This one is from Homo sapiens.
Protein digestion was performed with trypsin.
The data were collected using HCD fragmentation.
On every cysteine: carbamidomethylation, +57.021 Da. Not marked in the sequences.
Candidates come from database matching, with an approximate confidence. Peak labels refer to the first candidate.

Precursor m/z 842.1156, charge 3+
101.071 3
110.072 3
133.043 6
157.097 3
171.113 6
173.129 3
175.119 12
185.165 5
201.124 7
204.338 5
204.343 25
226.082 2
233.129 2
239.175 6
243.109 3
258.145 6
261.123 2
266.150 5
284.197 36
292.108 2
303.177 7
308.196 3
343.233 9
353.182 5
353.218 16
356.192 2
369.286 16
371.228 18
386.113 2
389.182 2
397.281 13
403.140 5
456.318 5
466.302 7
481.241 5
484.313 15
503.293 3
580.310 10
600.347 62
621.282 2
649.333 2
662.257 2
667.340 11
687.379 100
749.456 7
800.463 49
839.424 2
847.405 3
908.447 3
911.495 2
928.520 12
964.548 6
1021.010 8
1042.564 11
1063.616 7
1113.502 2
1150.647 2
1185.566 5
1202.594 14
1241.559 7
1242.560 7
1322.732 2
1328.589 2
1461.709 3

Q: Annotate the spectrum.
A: 175.119 is y1, 303.177 is y2, 503.293 is y4, 600.347 is y5, 687.379 is y6, 800.463 is y7, 928.520 is y8, 1042.564 is y9, 1202.594 is y10, 1461.709 is y13, 1021.010 is y19++, 171.113 is b2, 284.197 is b3, 397.281 is b4, 484.313 is b5, 749.456 is b8, 964.548 is b10, 1063.616 is b11, 1150.647 is b12, 1322.732 is b14, 911.495 is y8-NH3, 1185.566 is y10-NH3, 466.302 is b5-H2O, 369.286 is a4, 456.318 is a5, 173.129 is int(IS-CO), 201.124 is int(IS), 243.109 is int(NQ), 266.150 is int(PPA), 353.182 is int(SPPA), 356.192 is int(NQI), 371.228 is int(GLIS), 403.140 is int(CNQ), 481.241 is int(PPASQ), 580.310 is int(PPASQV), 101.071 is immonium Q, 133.043 is immonium C(cam)

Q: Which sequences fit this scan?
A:
#1 LGLISPPASQVSTACNQISPSLQR (0.99)

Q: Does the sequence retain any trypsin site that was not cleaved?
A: Missed sites: 0.